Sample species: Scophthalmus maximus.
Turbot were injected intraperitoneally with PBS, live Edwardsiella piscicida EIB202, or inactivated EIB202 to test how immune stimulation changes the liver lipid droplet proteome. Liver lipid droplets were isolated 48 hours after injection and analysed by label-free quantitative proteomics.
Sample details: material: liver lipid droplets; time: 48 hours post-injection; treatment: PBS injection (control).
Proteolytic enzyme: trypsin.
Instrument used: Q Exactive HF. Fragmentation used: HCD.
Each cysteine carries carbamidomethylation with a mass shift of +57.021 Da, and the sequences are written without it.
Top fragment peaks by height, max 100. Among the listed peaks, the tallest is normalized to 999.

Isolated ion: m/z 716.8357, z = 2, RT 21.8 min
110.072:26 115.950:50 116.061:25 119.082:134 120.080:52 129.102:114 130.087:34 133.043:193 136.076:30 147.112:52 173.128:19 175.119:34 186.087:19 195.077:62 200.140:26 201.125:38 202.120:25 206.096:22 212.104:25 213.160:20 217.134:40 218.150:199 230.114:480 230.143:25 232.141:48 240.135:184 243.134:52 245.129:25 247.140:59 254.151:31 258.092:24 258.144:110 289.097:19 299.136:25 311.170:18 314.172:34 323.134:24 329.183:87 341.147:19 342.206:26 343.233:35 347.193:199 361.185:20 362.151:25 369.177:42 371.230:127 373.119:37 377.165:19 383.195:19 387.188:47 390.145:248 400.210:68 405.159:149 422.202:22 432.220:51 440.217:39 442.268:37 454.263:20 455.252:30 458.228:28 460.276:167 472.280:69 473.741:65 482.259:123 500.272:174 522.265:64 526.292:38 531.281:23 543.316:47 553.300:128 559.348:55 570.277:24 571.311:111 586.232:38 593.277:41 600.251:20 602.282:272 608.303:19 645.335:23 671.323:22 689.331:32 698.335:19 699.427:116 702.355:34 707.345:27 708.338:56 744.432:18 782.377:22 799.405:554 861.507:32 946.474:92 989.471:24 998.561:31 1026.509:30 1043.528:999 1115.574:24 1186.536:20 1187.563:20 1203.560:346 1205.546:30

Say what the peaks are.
[(120.080, "imm. F"), (133.043, "imm. C(cam)"), (175.119, "y1"), (202.120, "a2"), (212.104, "b2-H2O"), (217.134, "int. PF-CO"), (230.114, "b2"), (232.141, "y2"), (245.129, "int. PF"), (258.092, "int. CP"), (289.097, "int. QC"), (361.185, "y3"), (362.151, "a3"), (373.119, "b3-NH3"), (390.145, "b3"), (400.210, "y8^2"), (405.159, "int. CPF"), (432.220, "y4"), (473.741, "y9^2"), (522.265, "y10^2"), (593.277, "y11-H2O^2"), (602.282, "y11^2"), (645.335, "y6"), (702.355, "y7"), (782.377, "y8-NH3"), (799.405, "y8"), (946.474, "y9"), (1026.509, "y10-NH3"), (1043.528, "y10"), (1186.536, "y11-NH3"), (1203.560, "y11")]

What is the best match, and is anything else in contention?
#1 TQCPFPGNVAEGR (0.99)

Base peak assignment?
m/z 1043.528 corresponds to y10, i.e. the last 10 residues (PFPGNVAEGR), charge 1+.

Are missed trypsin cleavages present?
The peptide contains none.